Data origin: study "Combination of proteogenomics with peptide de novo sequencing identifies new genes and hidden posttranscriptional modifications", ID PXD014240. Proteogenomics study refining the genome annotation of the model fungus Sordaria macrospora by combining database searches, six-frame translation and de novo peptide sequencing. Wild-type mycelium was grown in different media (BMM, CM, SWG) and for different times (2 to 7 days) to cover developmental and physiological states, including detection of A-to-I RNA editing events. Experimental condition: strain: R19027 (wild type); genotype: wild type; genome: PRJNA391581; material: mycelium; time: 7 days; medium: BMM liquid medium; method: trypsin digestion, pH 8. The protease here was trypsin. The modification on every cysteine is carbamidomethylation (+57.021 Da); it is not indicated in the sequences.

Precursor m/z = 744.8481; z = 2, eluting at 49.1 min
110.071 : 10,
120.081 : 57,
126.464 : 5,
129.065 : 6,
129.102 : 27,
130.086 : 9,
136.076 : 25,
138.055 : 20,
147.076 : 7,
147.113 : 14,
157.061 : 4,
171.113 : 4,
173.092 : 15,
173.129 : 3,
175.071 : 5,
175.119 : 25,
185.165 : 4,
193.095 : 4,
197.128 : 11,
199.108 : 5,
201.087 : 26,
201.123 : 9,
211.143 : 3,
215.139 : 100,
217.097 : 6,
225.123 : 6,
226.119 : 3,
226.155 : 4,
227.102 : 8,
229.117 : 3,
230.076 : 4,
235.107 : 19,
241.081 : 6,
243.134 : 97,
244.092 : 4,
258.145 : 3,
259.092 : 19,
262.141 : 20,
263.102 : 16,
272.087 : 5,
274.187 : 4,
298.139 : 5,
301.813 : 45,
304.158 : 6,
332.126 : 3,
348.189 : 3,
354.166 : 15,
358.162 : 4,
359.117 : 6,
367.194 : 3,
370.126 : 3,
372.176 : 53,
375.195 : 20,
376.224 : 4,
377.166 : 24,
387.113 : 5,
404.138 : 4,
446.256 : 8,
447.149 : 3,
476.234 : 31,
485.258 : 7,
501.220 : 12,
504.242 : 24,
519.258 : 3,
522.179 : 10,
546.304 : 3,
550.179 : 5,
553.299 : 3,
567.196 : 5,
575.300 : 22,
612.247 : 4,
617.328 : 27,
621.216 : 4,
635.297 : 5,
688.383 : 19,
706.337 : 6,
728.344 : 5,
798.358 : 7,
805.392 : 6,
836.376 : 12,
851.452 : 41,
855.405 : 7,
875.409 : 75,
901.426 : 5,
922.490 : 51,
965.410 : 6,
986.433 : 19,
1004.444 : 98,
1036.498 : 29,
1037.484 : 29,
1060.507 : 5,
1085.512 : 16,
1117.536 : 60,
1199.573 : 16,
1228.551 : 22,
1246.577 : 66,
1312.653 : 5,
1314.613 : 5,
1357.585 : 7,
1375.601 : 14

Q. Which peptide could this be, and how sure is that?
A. SSDNYAYLVVDDK (99%)

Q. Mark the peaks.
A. 147.113: y1, 262.141: y2, 377.166: y3, 476.234: y4, 575.300: y5, 688.383: y6, 851.452: y7, 922.490: y8, 1199.573: y10, 1314.613: y11, 175.071: b2, 404.138: b4, 567.196: b5, 129.102: y1-H2O, 130.086: y1-NH3, 157.061: b2-H2O, 272.087: b3-H2O, 387.113: b4-NH3, 550.179: b5-NH3, 621.216: b6-NH3, 147.076: a2, 136.076: Y immonium

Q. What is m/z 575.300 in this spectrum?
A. The identity of the m/z 575.300 peak is y5: the last 5 residues (VVDDK), charge 1+.

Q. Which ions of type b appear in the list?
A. b2, b4 and b5.

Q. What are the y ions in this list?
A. y1, y2, y3, y4, y5, y6, y7, y8, y10 and y11.